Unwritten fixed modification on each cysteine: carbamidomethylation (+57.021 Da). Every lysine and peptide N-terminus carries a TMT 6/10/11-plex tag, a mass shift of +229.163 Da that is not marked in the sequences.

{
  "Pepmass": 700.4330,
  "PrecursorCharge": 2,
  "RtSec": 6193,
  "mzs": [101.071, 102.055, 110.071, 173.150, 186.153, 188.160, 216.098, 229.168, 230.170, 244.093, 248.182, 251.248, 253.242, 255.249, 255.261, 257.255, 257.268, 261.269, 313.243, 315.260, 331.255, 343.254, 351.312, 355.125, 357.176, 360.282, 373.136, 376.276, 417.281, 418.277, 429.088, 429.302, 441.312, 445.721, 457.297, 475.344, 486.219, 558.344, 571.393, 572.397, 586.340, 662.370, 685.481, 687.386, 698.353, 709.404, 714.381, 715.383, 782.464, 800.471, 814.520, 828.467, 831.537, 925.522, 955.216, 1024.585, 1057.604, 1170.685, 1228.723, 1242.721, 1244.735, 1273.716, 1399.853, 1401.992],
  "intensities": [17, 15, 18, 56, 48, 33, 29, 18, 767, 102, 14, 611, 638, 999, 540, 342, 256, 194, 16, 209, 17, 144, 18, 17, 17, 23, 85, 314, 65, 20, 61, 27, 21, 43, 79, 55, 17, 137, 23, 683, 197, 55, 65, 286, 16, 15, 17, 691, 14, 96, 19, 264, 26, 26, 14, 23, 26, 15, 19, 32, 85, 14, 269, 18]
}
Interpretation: INEEIPVK 0.99
Modified residues: only the fixed ones | Chemical formula: C58[13C]8H112N12[15N]2O18 | Matched intensity: 50% | Cleavages seen: 7 of 7 | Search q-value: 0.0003 | Taxon: Cyprinodon variegatus | Residues whose order the peaks leave open: none
What each peak is:
230.170: tag ion
715.383: b4+
572.397: y3+
376.276: y1+
687.386: a4+
1399.853: p+
828.467: b5+
315.260: a1+
586.340: b3+
343.254: b1+
558.344: a3+
800.471: a5+
373.136: NEE internal
457.297: b2+
685.481: y4+
475.344: y2+
429.302: a2+
925.522: b6+
1057.604: y7+
1024.585: b7+
814.520: y5+
355.125: NEE-H2O internal
486.219: NEEI internal
698.353: b4-NH3+
102.055: Imm-E

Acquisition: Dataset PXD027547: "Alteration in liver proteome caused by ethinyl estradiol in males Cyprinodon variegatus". The sample material stems from Cyprinodon variegatus. Conditions of this sample: run type: fraction series; material: liver; sex: male; TMT mix: 5 ethinyl estradiol 100 ng/L pools and 5 solvent control (DMSO) pools; time: 7 days exposure. Proteolysis was carried out with trypsin. These spectra were measured on LTQ Orbitrap Elite.